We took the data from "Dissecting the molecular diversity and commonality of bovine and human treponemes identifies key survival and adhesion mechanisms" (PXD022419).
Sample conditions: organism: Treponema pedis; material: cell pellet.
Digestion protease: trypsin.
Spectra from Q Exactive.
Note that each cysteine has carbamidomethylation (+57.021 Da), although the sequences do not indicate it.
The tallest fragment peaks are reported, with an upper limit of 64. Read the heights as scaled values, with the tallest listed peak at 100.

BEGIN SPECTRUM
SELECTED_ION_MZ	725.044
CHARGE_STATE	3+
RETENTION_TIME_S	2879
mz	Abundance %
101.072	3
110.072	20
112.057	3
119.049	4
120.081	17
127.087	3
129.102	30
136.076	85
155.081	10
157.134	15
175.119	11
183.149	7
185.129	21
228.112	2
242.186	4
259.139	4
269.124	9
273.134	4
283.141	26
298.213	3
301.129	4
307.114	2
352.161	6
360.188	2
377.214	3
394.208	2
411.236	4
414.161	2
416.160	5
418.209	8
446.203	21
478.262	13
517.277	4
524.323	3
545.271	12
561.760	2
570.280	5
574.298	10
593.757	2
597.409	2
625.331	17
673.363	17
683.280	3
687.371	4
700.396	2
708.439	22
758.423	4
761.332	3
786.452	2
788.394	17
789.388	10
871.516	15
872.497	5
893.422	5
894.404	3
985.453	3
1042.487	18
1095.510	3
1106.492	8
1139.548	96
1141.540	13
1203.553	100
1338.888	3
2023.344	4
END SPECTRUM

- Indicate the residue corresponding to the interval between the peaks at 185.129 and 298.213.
  A residue mass of 113.084, that of leucine or isoleucine (L/I), matches the observed gap of 113.084.

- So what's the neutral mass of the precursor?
  2172.110 Da; that is (m/z − 1.00728) times 3.

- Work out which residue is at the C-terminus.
  It is arginine (R).

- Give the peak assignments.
  y1 +R (175.119) | y3 +TT (377.214) | y4 +T (478.262) | y5 +F (625.331) | y6 +Y (788.394) | y9 +GNM[+15.9949] (1106.492) | y10 +P (1203.553) | b2 +IA (185.129) | b3 +I (298.213) | b7 (708.439) | y2-NH3 (259.139) | y3-NH3 (360.188) | y10-CH4SO (1139.548) | a2 (157.134) | int. PG-CO (127.087) | int. PG (155.081) | int. IK (242.186) | int. PGN (269.124) | int. PGQ (283.141) | int. KPGQ (411.236) | int. PGNM[+15.9949] (416.160) | int. PGQY (446.203) | int. PGQYV (545.271) | immonium Q (101.072) | immonium F (120.081) | immonium Y (136.076)

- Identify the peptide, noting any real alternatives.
    IAIKPGQYVPGNM[+15.9949]YFTTTR (secure)

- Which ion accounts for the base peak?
  It is y10 at m/z 1203.553: the last 10 residues (PGNMYFTTTR), charge 1+.

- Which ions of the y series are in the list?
  y1, y3, y4, y5, y6, y9 and y10.